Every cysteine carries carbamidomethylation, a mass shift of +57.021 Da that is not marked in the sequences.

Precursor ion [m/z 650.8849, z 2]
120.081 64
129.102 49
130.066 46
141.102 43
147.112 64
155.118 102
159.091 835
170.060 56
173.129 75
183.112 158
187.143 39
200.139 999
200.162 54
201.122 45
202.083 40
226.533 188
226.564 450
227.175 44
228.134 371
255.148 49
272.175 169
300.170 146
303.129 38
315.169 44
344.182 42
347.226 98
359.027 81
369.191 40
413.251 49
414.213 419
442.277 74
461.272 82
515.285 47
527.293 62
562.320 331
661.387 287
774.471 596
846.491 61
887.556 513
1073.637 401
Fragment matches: 147.112 y1 | 347.226 y3 | 461.272 y4 | 562.320 y5 | 661.387 y6 | 774.471 y7 | 887.556 y8 | 1073.637 y9 | 228.134 b2 | 414.213 b3 | 527.293 b4 | 129.102 y1-H2O | 200.139 a2 | 173.129 internal VT-CO | 183.112 internal VT-H2O | 201.122 internal VT | 202.083 internal NS | 227.175 internal LL | 272.175 internal LW-CO | 300.170 internal LW | 303.129 internal TNS | 315.169 internal VTN | 413.251 internal LWL | 159.091 Imm-W
Sequence: NLWLLVTNSIK (0.99)
Mods: none
Elemental formula: C61H101N15O16
Calculated mass: 1299.7551 Da
Matched intensity: 80%
Bond coverage: 8 of 10
From protein: PpiC domain-containing protein (CBS1_08220, A0ABX5QU95)
Position in protein: 242-252
Precursor neutral mass: 1299.755 Da
Residues the ladder does not order: N1-L2, S9-I10

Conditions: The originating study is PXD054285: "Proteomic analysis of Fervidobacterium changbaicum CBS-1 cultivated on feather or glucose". Material from Fervidobacterium changbaicum was analysed. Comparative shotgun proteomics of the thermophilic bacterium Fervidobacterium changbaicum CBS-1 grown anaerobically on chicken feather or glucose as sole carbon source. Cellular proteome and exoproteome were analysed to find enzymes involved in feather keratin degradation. Conditions of this sample: strain: CBS-1; genome: CP026721. The digestion used trypsin. Instrument for these spectra: Orbitrap Exploris 480.